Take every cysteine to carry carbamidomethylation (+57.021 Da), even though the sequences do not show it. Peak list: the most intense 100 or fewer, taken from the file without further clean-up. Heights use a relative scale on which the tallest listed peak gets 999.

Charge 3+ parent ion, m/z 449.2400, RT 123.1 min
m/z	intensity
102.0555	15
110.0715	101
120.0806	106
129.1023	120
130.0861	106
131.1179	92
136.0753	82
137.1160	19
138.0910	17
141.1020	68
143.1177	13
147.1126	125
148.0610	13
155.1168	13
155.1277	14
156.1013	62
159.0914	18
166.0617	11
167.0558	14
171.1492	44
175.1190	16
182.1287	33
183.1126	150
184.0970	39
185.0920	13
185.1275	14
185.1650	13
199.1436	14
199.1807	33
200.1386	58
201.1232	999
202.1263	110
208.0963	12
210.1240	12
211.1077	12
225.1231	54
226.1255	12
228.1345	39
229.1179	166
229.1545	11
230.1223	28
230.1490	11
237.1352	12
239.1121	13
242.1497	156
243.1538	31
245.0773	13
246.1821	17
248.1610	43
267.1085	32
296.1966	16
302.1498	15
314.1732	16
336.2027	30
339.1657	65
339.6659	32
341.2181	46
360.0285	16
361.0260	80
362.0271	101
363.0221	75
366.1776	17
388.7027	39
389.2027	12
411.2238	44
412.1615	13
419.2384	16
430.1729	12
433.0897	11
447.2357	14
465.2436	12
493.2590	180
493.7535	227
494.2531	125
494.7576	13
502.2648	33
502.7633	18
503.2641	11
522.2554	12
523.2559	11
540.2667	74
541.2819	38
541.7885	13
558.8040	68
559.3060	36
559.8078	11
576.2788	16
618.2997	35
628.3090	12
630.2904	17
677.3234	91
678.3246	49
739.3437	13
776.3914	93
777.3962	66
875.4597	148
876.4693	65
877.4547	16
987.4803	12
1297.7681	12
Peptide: DLIQVVHEYTK isolated at M+1 [very likely, 90%]
Elemental formula: C61H97N15O19
Intensity explained: 73%
Bond coverage: 9 of 10
Protein: Transport and Golgi organization protein 1 homolog (MIA3, Q5JRA6)
Location: 100-110
Precursor neutral mass: 1344.698 Da (M+1 peak)
Residues whose order the peaks leave open: D1-L2
Peaks accounted for: 201.1232 a2; 493.7535 y8-NH3++; 493.2590 y8-H2O++; 229.1179 b2; 242.1497 int(IQ); 875.4597 y7; 494.2531 y8-NH3++ iso1; 147.1126 y1; 129.1023 y1-H2O; 202.1263 a2 iso1; 130.0861 y1-NH3; 110.0715 imm(H); 776.3914 y6; 677.3234 y5; 136.0753 imm(Y); 540.2667 y4; 558.8040 y9++; 777.3962 y6 iso1; 339.1657 y5++; 876.4693 y7 iso1; 200.1386 int(QV-CO); 678.3246 y5 iso1; 341.2181 int(IQV); 411.2238 y3; 171.1492 int(VV-CO); 248.1610 y2; 228.1345 int(QV); 388.7027 y6++; 559.3060 y9++ iso1; 502.2648 y8++; 267.1085 int(HE); 339.6659 y5++ iso1; 243.1538 int(IQ) iso1; 336.2027 int(VVH); 230.1223 b2 iso1; 502.7633 y8++ iso1; 366.1776 int(VHE); 102.0555 imm(E); 199.1436 int(VV); 412.1615 int(HEY-H2O); 494.7576 y8-NH3++ iso2; 239.1121 int(HE-CO); 465.2436 int(VVHE); 211.1077 b2-H2O; 522.2554 y4-H2O; 237.1352 int(VH); 389.2027 y6++ iso1; 430.1729 int(HEY); 230.1490 y2-H2O; 523.2559 y4-H2O iso1; 503.2641 y8++ iso2; 559.8078 y9++ iso2

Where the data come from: The analysed material came from Homo sapiens. Proteolytic enzyme: trypsin. Precursors were fragmented using HCD.